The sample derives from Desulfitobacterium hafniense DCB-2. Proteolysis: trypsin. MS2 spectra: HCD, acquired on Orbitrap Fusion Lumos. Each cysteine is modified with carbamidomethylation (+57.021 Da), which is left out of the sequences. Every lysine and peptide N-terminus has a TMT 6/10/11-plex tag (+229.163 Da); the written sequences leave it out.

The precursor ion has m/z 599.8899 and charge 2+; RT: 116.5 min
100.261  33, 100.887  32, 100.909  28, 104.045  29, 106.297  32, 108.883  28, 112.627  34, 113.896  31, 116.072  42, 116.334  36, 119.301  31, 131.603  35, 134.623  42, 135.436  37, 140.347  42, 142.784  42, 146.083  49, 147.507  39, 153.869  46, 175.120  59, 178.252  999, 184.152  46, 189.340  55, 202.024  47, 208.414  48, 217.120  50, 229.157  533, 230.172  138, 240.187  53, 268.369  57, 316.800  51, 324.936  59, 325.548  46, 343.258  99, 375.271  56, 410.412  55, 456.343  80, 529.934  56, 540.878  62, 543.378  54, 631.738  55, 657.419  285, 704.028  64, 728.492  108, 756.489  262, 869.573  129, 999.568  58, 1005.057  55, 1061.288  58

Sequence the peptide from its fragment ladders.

The neutral mass of the precursor (m/z 599.8899, 2+) is 1197.765 Da.

b ladder, starting at 1.007 for a proton, read from the N-terminus:
b1 343.258: +342.251 = L/I with the terminal +229.16
b2 456.343: +113.085 = L/I
b3 543.378: +87.035 = S
b? 657.419: +114.041 = a gap consistent with N, or G + G
b? 756.489: +99.070 = V
b? 869.573: +113.084 = L/I
From the last b ion up to MH+ less water: 311.19 = a stretch of undetermined residues

Result: LLS<114.041>VL<311.19>, incomplete where a mass is shown. I and L are not distinguished.

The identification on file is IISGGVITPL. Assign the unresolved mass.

The gap of 114.041 is GG, calculated 114.043.
The gap of 311.19 is TPL, calculated 311.185.
Calculated mass 1197.754 Da; observed 1197.765 Da.

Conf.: 0.99
Peak identities:
mz,ion
229.157,y2
343.258,b1
456.343,b2
543.378,b3
657.419,b5
756.489,b6
869.573,b7
728.492,a6
230.172,intact tag